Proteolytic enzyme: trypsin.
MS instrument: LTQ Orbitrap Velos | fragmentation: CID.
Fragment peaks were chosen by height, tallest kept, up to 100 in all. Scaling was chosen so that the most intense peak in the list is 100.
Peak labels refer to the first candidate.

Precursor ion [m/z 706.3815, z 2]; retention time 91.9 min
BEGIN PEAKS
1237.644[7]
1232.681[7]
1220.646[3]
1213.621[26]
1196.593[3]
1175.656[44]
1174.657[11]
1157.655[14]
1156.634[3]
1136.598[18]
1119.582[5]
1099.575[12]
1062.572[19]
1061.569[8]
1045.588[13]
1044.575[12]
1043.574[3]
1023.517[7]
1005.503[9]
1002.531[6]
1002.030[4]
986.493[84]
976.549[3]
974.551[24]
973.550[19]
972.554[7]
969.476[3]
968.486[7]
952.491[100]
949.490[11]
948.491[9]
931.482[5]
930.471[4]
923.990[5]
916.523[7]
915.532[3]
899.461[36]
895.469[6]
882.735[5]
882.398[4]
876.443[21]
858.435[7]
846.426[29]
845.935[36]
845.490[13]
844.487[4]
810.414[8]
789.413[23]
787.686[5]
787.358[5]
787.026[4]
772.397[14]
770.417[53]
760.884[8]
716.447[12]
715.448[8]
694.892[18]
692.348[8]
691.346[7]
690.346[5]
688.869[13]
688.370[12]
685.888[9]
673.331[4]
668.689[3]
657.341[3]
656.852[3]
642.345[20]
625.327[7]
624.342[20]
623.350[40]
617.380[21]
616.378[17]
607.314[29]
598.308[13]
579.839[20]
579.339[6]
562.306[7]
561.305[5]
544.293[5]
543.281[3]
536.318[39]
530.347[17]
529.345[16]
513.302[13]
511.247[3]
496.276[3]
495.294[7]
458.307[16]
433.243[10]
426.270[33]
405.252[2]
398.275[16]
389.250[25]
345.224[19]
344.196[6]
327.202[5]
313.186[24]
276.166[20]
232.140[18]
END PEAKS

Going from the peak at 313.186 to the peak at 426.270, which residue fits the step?
Here the gap is 113.084, a match for leucine or isoleucine (L/I) with its residue mass of 113.084.

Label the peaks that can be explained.
y2+ 276.166 | b3+ 313.186 | VNL internal 327.202 | y3+ 389.250 | a4+ 398.275 | b4+ 426.270 | b5-H2O+ 495.294 | b5-NH3+ 496.276 | b5+ 513.302 | y4+ 536.318 | y10-H2O++ 598.308 | y10++ 607.314 | y5+ 623.350 | b6+ 642.345 | y11++ 656.852 | y6+ 770.417 | b7+ 789.413 | b8-H2O+ 858.435 | b8+ 876.443 | y7+ 899.461 | y8-H2O+ 968.486 | y8+ 986.493 | b9-H2O+ 1005.503 | b9+ 1023.517 | y9+ 1099.575 | b10+ 1136.598 | y10-NH3+ 1196.593 | y10+ 1213.621 | b11+ 1237.644

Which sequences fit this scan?
VVNLSEFSFLTR (prob. 0.99)

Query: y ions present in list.
y2, y3, y4, y5, y6, y7, y8, y9, y10 and y11.

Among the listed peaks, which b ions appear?
b3, b4, b5, b6, b7, b8, b9, b10 and b11.